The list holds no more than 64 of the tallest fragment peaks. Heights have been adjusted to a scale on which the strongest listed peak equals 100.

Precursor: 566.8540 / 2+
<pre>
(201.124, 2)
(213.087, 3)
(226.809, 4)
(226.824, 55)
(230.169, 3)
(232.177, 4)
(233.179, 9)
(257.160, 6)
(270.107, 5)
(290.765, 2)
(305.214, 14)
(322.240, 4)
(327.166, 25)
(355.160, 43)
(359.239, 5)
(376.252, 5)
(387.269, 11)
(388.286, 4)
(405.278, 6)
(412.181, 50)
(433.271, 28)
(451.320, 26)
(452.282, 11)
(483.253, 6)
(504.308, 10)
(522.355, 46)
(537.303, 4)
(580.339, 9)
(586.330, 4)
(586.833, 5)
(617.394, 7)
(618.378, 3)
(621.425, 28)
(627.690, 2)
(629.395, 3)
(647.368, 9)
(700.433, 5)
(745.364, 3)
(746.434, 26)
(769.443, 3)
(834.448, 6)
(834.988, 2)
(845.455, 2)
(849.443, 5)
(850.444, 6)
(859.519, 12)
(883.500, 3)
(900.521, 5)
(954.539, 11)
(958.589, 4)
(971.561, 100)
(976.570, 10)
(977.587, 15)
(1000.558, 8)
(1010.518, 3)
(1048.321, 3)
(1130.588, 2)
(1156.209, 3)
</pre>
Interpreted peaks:
y3+ 387.269
y5+ 629.395
y6+ 700.433
b1+ 433.271
b2+ 504.308
b3+ 617.394
b4+ 746.434
b5+ 859.519
b6+ 958.589
y2-NH3+ 257.160
a1+ 405.278
cleaved tag 305.214
Putative peptide: (tmtpro)-QALELVR [secure]
Precursor mass error: -0.2 ppm
Explained intensity: 19%
Cleavages seen: 6 of 6
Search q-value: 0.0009
Residues the ladder does not order: none

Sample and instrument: For digestion, trypsin was used. What were the spectra measured on? Orbitrap Fusion Lumos.